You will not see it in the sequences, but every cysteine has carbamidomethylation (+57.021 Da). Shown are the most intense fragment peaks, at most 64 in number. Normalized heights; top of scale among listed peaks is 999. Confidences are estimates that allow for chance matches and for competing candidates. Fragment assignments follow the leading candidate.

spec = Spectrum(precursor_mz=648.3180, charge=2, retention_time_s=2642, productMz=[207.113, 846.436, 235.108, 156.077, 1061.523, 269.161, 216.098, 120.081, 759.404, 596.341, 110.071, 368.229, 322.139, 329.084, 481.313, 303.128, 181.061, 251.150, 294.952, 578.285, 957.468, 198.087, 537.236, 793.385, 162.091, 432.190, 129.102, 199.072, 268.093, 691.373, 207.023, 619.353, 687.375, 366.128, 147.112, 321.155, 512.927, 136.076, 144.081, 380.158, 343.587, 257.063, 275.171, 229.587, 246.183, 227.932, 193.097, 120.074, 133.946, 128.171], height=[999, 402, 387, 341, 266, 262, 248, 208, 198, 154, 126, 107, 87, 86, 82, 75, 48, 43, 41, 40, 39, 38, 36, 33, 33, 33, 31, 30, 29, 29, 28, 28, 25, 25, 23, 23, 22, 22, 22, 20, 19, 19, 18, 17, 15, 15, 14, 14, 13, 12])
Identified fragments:
  156.077 y1
  269.161 y2
  368.229 y3
  481.313 y4
  596.341 y5
  759.404 y6
  846.436 y7
  1061.523 y9
  235.108 b2
  322.139 b3
  251.150 y2-H2O
  957.468 y8-NH3
  432.190 b4-H2O
  207.113 a2
  198.087 internal-SQ-H2O
  216.098 internal-SQ
  303.128 internal-SQS
  366.128 internal-SYD
  110.071 Imm-H
  120.081 Imm-F
  136.076 Imm-Y
Leading candidate: SFSQSYDLVIH
P(correct): 99%
Molecular formula: C59H86N14O19 | Theoretical neutral mass: 1294.6194 Da | Precursor mass error: +1.6 ppm | Matched intensity: 84% | Precursor neutral mass: 1294.621 Da

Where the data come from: The biological source of the sample is Homo sapiens. Fragmentation was carried out by HCD.